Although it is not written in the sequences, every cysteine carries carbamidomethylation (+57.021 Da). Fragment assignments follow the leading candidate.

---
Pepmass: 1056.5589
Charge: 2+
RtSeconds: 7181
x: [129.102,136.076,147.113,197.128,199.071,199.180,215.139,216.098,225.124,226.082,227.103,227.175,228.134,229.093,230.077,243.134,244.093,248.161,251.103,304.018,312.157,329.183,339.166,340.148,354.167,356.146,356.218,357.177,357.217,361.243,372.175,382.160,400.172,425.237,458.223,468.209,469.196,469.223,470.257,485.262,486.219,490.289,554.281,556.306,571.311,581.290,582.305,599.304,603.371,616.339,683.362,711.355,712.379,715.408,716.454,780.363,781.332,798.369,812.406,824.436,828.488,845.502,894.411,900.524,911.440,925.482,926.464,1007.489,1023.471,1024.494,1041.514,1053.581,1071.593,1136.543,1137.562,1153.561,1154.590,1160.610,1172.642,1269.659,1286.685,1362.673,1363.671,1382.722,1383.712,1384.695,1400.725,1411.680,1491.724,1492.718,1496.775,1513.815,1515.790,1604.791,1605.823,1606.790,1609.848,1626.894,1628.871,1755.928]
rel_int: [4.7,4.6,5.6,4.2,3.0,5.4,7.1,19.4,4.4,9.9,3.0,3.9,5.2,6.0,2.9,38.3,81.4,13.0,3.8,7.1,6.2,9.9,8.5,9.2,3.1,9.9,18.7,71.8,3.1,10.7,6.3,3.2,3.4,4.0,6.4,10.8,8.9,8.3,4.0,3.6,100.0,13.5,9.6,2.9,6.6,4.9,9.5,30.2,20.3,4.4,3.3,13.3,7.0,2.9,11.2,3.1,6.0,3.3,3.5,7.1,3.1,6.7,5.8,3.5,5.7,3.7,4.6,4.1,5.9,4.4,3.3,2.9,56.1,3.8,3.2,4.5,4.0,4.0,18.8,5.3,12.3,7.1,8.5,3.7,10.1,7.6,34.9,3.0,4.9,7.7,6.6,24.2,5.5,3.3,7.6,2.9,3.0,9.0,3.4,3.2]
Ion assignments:
129.10 → y1-H2O
147.11 → y1
197.13 → int LT-H2O
199.18 → int II-CO
215.14 → int LT
216.10 → a2
225.12 → int EL-H2O
226.08 → b2-H2O
227.10 → int PE
227.18 → int II
228.13 → int IN
229.09 → int NN
243.13 → int EL
244.09 → b2
248.16 → y2
329.18 → a3
339.17 → b3-H2O
340.15 → b3-NH3
354.17 → int ELE-H2O
356.15 → int PEE
356.22 → int LEI
357.18 → b3
361.24 → y3
372.18 → int ELE
458.22 → a4
468.21 → b4-H2O
469.20 → b4-NH3
485.26 → int ELEI
486.22 → b4
490.29 → y4
571.31 → a5
581.29 → b5-H2O
599.30 → b5
603.37 → y5
711.36 → int PEEILE
716.45 → y6
845.50 → y7
1024.49 → b9-NH3
1041.51 → b9
1053.58 → y9-H2O
1071.59 → y9
1172.64 → y10
1269.66 → y11-NH3
1286.69 → y11
1382.72 → y12-H2O
1383.71 → y12-NH3
1400.73 → y12
1491.72 → b13-H2O
1492.72 → b13-NH3
1496.78 → y13-NH3
1513.82 → y13
1626.89 → y14
1755.93 → y15
Interpretation: NELEIINNTPEEILELTK 99%
Mods: none | Formula: C92H154N22O34 | Calculated monoisotopic mass: 2111.0998 Da | Precursor mass error: +1.6 ppm | Intensity explained: 78% | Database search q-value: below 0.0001 | Precursor neutral mass: 2111.103 Da

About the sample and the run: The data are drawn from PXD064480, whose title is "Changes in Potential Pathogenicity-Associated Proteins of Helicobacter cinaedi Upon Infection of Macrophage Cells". Species of origin: Helicobacter cinaedi CCUG 18818 = ATCC BAA-847. Experimental condition: strain: ATCC BAA-847. The protease here was trypsin. For these measurements the instrument was Q Exactive HF.